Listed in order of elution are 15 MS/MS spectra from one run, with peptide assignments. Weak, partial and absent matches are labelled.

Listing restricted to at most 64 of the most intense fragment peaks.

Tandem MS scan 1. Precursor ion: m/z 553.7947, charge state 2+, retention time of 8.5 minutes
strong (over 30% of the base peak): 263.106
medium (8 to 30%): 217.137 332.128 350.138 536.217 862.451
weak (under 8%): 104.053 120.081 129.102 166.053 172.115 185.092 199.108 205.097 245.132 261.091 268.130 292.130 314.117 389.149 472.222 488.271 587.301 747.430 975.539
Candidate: MIDTEKIEK - 0.90
Monoisotopic mass: 1105.5689 Da
Precursor error: +5.4 ppm
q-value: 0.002
Neutral mass: 1105.575 Da
Order not shown by the fragments: T4-K9
Assignments: 217.137 [a2] | 862.451 [y7] | 104.053 [imm M] | 975.539 [y8] | 747.430 [y6] | 472.222 [b8-NH3++] | 129.102 [y1-H2O] | 488.271 [y8++] | 245.132 [b2]

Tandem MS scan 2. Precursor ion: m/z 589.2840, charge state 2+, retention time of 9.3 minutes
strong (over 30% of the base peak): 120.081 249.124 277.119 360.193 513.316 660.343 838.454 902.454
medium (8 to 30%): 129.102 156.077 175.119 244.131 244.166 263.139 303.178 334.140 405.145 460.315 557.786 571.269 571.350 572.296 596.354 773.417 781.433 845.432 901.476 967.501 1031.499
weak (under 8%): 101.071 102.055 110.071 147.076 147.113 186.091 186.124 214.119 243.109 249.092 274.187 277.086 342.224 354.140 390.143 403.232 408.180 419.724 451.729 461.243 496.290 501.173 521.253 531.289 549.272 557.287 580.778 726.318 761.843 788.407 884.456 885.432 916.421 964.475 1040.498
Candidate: M[Oxidation]EQIEQEVR - 0.90
Monoisotopic mass: 1176.5445 Da
Precursor error: +7.6 ppm
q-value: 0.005
Neutral mass: 1176.553 Da
Order not shown by the fragments: M1-E2, I4-E5
Assignments: 175.119 [y1] | 773.417 [y6] | 901.476 [y7] | 405.145 [b3] | 531.289 [y4] | 884.456 [y7-NH3] | 101.071 [imm Q] | 249.092 [a2] | 274.187 [y2] | 102.055 [imm E] | 277.086 [b2] | 403.232 [y3]

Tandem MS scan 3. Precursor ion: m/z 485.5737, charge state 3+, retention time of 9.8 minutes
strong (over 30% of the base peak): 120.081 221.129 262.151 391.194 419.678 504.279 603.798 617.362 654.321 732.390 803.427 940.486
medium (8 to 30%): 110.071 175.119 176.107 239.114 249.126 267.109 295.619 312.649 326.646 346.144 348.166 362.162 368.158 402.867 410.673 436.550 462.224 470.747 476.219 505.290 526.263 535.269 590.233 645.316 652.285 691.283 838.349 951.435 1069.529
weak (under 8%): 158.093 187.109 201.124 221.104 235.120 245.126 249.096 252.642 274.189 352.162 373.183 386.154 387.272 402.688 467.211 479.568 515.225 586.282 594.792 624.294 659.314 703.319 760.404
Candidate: FTHEHADLLESR - 0.99
Monoisotopic mass: 1453.6950 Da
Precursor error: +2.9 ppm
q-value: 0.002
Neutral mass: 1453.699 Da
Order not shown by the fragments: none
Assignments: 120.081 [imm F] | 603.798 [y10++] | 504.279 [y4] | 419.678 [b7++] | 391.194 [y3] | 262.151 [y2] | 732.390 [y6] | 617.362 [y5] | 654.321 [y11++] | 940.486 [y8] | 221.129 [a2] | 803.427 [y7] | 838.349 [b7] | 239.114 [internal-TH] | 267.109 [internal-HE] | 110.071 [imm H] | 1069.529 [y9] | 476.219 [b8++] | 326.646 [b5++] | 436.550 [y11+++] | 402.867 [y10+++] | 951.435 [b8] | 470.747 [y8++] | 175.119 [y1] | 652.285 [b5] | 535.269 [y9++] | 526.263 [y9-H2O++] | 249.126 [b2] | 362.162 [b6++] | 368.158 [internal-THE] | 410.673 [b7-H2O++] | 645.316 [y11-H2O++] | 515.225 [b4] | 479.568 [precursor-H2O+++] | 624.294 [a5] | 373.183 [y3-H2O] | 252.642 [y4++] | 594.792 [y10-H2O++] | 245.126 [y2-NH3] | 467.211 [b8-H2O++] | 158.093 [y1-NH3] | 221.104 [internal-TH-H2O]

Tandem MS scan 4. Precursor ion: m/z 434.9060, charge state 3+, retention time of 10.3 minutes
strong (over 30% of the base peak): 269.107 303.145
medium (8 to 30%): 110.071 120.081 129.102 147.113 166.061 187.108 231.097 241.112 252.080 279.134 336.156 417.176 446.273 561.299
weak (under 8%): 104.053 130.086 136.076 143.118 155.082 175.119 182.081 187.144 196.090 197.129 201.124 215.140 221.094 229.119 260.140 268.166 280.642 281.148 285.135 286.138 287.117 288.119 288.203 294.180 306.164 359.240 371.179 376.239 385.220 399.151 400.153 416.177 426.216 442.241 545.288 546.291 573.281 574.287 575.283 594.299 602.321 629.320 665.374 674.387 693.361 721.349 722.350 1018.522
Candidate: VGKNETLDSALR - 0.99
Monoisotopic mass: 1301.6939 Da
Precursor error: +1.7 ppm
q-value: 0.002
Neutral mass: 1301.696 Da
Order not shown by the fragments: G2-K3, N4-T6
Assignments: 561.299 [y5] | 129.102 [a2] | 446.273 [y4] | 175.119 [y1] | 629.320 [b6] | 674.387 [y6] | 602.321 [y11++] | 268.166 [b3-NH3] | 1018.522 [y9] | 359.240 [y3] | 306.164 [b6-H2O++] | 288.203 [y2]

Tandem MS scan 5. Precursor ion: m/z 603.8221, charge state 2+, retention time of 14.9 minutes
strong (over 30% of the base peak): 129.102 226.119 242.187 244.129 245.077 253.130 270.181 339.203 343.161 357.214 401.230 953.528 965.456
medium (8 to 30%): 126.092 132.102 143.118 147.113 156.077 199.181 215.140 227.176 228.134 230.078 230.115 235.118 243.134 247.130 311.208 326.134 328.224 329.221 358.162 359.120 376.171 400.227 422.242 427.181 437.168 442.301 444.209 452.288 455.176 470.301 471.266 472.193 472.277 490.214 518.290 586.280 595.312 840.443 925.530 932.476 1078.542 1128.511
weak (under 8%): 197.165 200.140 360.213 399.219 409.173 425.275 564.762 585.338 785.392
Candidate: KIGDEELFQK - 0.90
Monoisotopic mass: 1205.6292 Da
Precursor error: +0.4 ppm
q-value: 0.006
Neutral mass: 1205.630 Da
Order not shown by the fragments: G3-L7
Assignments: 129.102 [y1-H2O] | 965.456 [y8] | 242.187 [b2] | 1078.542 [y9] | 595.312 [precursor-NH3++] | 422.242 [y3] | 932.476 [b8] | 147.113 [y1]

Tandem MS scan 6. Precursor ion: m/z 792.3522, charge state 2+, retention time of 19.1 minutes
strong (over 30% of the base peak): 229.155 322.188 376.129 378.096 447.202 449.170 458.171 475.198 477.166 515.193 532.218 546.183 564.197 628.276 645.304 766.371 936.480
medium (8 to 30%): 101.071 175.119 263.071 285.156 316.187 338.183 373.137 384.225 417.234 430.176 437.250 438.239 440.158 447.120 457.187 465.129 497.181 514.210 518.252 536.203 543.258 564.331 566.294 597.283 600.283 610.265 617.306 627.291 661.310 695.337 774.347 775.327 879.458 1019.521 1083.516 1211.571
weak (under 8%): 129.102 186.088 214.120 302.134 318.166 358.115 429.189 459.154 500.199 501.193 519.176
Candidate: DEQQM[Oxidation]GLAEEVYR - 0.90
Monoisotopic mass: 1582.6933 Da
Precursor error: -2.2 ppm
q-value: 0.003
Neutral mass: 1582.690 Da
Order not shown by the fragments: D1-Q3
Assignments: 936.480 [y8] | 766.371 [y6] | 1083.516 [y9] | 695.337 [y5] | 338.183 [y2] | 1019.521 [y9-CH4SO] | 175.119 [y1] | 566.294 [y4] | 101.071 [imm Q] | 597.283 [y10-H2O++] | 661.310 [y11-H2O++] | 1211.571 [y10] | 879.458 [y7] | 437.250 [y3] | 373.137 [b3] | 501.193 [b4]

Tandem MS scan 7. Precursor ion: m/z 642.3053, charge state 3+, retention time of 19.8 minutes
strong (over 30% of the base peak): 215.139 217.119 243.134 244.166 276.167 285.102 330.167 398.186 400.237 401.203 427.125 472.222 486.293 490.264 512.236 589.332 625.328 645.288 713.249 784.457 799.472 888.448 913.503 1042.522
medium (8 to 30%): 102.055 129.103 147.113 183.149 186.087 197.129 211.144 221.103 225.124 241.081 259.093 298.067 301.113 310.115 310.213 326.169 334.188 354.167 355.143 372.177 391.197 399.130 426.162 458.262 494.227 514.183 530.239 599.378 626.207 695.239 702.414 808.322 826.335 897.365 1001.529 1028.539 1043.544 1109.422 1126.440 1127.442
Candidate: DGHSGGDSIANDPLVVDTR - 0.99
Monoisotopic mass: 1923.8922 Da
Precursor error: +0.9 ppm
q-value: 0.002
Neutral mass: 1923.894 Da
Order not shown by the fragments: D1-H3, S4-S8, N11-D12, T18-R19
Assignments: 799.472 [y7] | 276.167 [y2] | 713.249 [b8] | 589.332 [y5] | 490.264 [y4] | 400.237 [y7++] | 695.239 [b8-H2O] | 702.414 [y6] | 808.322 [b9-H2O] | 826.335 [b9] | 897.365 [b10] | 1127.442 [b12 13C] | 1126.440 [b12] | 1028.539 [y9] | 326.169 [internal-DPL] | 391.197 [y3] | 301.113 [internal-AND] | 310.213 [internal-PLV] | 310.115 [b3] | 1109.422 [b12-NH3]

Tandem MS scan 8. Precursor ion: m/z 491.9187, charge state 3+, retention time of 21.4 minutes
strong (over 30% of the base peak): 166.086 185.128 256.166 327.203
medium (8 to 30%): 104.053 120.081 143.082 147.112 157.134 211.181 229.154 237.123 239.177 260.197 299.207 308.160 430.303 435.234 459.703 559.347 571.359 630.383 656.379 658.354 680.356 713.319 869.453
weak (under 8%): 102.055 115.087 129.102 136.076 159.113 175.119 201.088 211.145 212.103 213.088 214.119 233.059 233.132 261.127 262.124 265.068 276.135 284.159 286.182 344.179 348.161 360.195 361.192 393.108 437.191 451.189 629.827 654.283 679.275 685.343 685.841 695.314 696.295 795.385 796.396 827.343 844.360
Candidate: NTRPEDMAEAVLK - 0.99
Monoisotopic mass: 1472.7293 Da
Precursor error: +3.3 ppm
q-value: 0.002
Neutral mass: 1472.734 Da
Order not shown by the fragments: R3-D6, A10-V11
Assignments: 630.383 [y6] | 713.319 [b6] | 104.053 [imm M] | 559.347 [y5] | 430.303 [y4] | 680.356 [y12++] | 260.197 [y2] | 147.112 [y1] | 129.102 [y1-H2O] | 696.295 [b6-NH3] | 629.827 [y11++] | 844.360 [b7] | 348.161 [b6-H2O++] | 827.343 [b7-NH3] | 102.055 [imm E] | 695.314 [b6-H2O]

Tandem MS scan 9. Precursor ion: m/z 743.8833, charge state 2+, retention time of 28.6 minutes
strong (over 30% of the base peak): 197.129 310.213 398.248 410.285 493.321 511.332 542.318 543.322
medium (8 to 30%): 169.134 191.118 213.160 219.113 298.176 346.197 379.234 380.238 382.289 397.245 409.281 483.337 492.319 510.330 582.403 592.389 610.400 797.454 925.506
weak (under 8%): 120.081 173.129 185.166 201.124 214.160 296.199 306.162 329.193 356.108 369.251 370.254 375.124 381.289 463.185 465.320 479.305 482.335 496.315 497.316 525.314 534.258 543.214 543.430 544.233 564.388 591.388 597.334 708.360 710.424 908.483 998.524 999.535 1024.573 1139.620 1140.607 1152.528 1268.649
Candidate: AFEDVQSIAEHLK - 0.90
Monoisotopic mass: 1485.7464 Da
Precursor error: +3.8 ppm
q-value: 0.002
Neutral mass: 1485.752 Da
Order not shown by the fragments: A9-K13
Assignments: 925.506 [y8] | 797.454 [y7] | 219.113 [b2] | 191.118 [a2] | 1139.620 [y10] | 120.081 [imm F] | 463.185 [b4] | 1268.649 [y11] | 1024.573 [y9] | 908.483 [y8-NH3] | 597.334 [y5] | 710.424 [y6] | 708.360 [y12++] | 544.233 [b5-H2O]

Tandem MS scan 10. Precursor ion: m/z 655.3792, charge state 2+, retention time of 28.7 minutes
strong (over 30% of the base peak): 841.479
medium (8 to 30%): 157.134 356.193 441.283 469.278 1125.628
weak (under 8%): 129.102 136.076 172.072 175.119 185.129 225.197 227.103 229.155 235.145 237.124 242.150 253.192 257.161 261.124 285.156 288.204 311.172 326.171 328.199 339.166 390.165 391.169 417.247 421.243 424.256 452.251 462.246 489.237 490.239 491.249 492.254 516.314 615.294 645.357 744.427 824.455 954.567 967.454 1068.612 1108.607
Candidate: AIGNIPVEVELR - 0.99
Monoisotopic mass: 1308.7402 Da
Precursor error: +2.8 ppm
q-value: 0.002
Neutral mass: 1308.744 Da
Order not shown by the fragments: A1-I2
Assignments: 841.479 [y7] | 356.193 [b4] | 1125.628 [y10] | 157.134 [a2] | 469.278 [b5] | 441.283 [a5] | 185.129 [b2] | 421.243 [y7++] | 339.166 [b4-NH3] | 424.256 [internal-NIPV] | 954.567 [y8] | 285.156 [internal-IGN] | 452.251 [b5-NH3] | 172.072 [internal-GN] | 744.427 [y6] | 645.357 [y5] | 288.204 [y2] | 516.314 [y4] | 328.199 [a4] | 326.171 [internal-PVE] | 1108.607 [y10-NH3] | 1068.612 [y9] | 175.119 [y1] | 242.150 [b3] | 417.247 [y3] | 824.455 [y7-NH3]

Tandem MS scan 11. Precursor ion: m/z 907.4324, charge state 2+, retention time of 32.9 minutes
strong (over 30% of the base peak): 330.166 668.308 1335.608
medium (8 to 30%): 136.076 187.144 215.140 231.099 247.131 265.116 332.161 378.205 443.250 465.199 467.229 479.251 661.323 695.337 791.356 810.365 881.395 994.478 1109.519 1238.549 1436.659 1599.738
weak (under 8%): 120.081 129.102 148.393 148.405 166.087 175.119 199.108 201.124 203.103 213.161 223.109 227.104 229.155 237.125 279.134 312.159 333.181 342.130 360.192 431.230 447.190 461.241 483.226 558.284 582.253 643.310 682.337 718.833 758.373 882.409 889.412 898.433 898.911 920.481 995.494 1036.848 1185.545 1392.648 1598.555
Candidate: TLYTPEDIADLDYER - 0.99
Monoisotopic mass: 1812.8418 Da
Precursor error: +4.7 ppm
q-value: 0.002
Neutral mass: 1812.850 Da
Order not shown by the fragments: T1-L2, Y13-E14
Assignments: 1335.608 [y11] | 668.308 [y11++] | 215.140 [b2] | 187.144 [a2] | 136.076 [imm Y] | 881.395 [y7] | 378.205 [b3] | 479.251 [b4] | 1109.519 [y9] | 1436.659 [y12] | 695.337 [y5] | 994.478 [y8] | 467.229 [y3] | 791.356 [y13-H2O++] | 1238.549 [y10] | 810.365 [y6] | 718.833 [y12++] | 342.130 [internal-PED] | 227.104 [internal-PE] | 175.119 [y1] | 582.253 [y4] | 461.241 [b4-H2O] | 898.433 [precursor-H2O++] | 199.108 [internal-TP] | 898.911 [precursor-NH3++] | 360.192 [b3-H2O]

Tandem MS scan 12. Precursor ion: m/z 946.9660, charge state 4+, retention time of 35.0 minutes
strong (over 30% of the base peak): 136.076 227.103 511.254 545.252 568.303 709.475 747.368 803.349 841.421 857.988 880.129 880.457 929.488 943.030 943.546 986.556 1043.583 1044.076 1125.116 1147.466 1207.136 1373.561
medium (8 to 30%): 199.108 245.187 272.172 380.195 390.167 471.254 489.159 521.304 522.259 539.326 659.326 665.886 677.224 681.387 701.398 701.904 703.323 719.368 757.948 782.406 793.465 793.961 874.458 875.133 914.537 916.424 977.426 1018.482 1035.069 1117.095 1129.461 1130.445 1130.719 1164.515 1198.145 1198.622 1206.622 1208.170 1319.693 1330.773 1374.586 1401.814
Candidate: QAGTLGM[Oxidation]SGDGGDPEYYNAGLEAIAAEGGHGIPVIKPR - 0.75 / QAGTLGMSGDGGDP[Oxidation]EYYNAGLEAIAAEGGHGIPVIKPR - 0.10
The peaks do not settle the modification site.
Neutral mass: 3783.835 Da
Assignments under the best match: 136.076 [imm Y] | 857.988 [y17++] | 943.030 [y19++] | 709.475 [y6] | 511.254 [b6-NH3] | 914.537 [y18++] | 793.961 [y16++ 13C] | 701.904 [y14++ 13C] | 701.398 [y14++] | 793.465 [y16++] | 757.948 [y15++] | 1117.095 [y22++] | 272.172 [y2] | 390.167 [internal-PEY] | 471.254 [b5] | 1401.814 [y14] | 665.886 [y13++] | 1198.622 [y23++] | 1330.773 [y13]

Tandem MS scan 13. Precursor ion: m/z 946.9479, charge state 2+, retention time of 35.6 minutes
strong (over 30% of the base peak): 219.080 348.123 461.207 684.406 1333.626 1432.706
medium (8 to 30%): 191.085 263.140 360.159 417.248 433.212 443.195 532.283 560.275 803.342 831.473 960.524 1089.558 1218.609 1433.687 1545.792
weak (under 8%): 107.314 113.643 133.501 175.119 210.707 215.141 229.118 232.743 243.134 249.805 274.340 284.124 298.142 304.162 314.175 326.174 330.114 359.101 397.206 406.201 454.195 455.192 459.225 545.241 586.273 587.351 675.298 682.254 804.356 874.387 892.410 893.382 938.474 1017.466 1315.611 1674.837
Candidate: M[Oxidation]AELVDEEEFPGLLER - 0.90
Monoisotopic mass: 1891.8873 Da
Precursor error: -3.2 ppm
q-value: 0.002
Neutral mass: 1891.881 Da
Order not shown by the fragments: M1-A2, G12-L13
Assignments: 1333.626 [y11] | 348.123 [b3] | 684.406 [y6] | 461.207 [b4] | 219.080 [b2] | 1432.706 [y12] | 831.473 [y7] | 1089.558 [y9] | 1218.609 [y10] | 960.524 [y8] | 1545.792 [y13] | 560.275 [b5] | 433.212 [a4] | 191.085 [a2] | 532.283 [a5] | 417.248 [y3] | 443.195 [b4-H2O] | 243.134 [internal-EL] | 587.351 [y5] | 215.141 [internal-EL-CO] | 675.298 [b6] | 397.206 [b4-CH4SO] | 304.162 [y2] | 1674.837 [y14] | 175.119 [y1] | 1315.611 [y11-H2O] | 284.124 [b3-CH4SO] | 804.356 [b7] | 330.114 [b3-H2O]

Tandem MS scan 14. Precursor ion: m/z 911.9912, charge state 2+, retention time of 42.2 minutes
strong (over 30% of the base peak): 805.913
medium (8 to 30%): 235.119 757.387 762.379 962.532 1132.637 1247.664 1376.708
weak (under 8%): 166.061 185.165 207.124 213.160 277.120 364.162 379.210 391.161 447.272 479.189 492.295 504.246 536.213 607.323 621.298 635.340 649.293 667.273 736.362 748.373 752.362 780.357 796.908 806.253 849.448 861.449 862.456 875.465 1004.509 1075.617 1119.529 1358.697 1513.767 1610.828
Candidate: VIPHEDGILLEDIFGR - 0.70 / VIPHEDGLLLEDIFGR - 0.25
Mass alone cannot separate the I and L versions.
Neutral mass: 1821.968 Da
Assignments under the best match: 805.913 [y14++] | 757.387 [y13++] | 1376.708 [y12] | 235.119 [internal-PH] | 962.532 [y8] | 1247.664 [y11] | 1132.637 [y10] | 796.908 [y14-H2O++] | 649.293 [internal-PHEDGI] | 849.448 [y7] | 479.189 [internal-PHED] | 1610.828 [y14] | 492.295 [y4] | 185.165 [a2] | 364.162 [internal-PHE] | 736.362 [y6] | 862.456 [y15++] | 1513.767 [y13] | 607.323 [y5] | 207.124 [internal-PH-CO] | 213.160 [b2] | 1075.617 [y9] | 379.210 [y3] | 536.213 [internal-PHEDG] | 1358.697 [y12-H2O] | 447.272 [b4] | 861.449 [b8]

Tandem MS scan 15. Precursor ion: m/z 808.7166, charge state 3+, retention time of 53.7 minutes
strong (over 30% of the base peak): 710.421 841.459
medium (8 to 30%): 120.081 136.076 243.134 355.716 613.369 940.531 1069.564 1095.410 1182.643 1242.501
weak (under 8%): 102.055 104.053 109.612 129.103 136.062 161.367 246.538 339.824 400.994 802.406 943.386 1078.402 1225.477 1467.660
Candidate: DNTEEDIDYFLEVMPPIVER - 0.90
Monoisotopic mass: 2423.1203 Da
Precursor error: +3.2 ppm
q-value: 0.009
Neutral mass: 2423.128 Da
Order not shown by the fragments: D1-Y9, P16-R20
Assignments: 710.421 [y6] | 841.459 [y7] | 355.716 [y6++] | 940.531 [y8] | 1069.564 [y9] | 120.081 [imm F] | 1242.501 [b10] | 613.369 [y5] | 243.134 [internal-LE] | 1182.643 [y10] | 1095.410 [b9] | 136.076 [imm Y] | 1078.402 [b9-NH3] | 1225.477 [b10-NH3] | 104.053 [imm M] | 102.055 [imm E]

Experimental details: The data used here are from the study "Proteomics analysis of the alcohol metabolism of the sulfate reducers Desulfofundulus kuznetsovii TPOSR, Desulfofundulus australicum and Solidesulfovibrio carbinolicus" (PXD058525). Sample conditions: organism: Desulfofundulus kuznetsovii; strain: TPOSR; material: cells; genotype: wild type; treatment: electron donor: lactate (control); dose: 20 mM; time: mid-exponential phase; setting: 55 °C. enzyme=trypsin. The measurements used Orbitrap Exploris 480 as the mass spectrometer and HCD for fragmentation.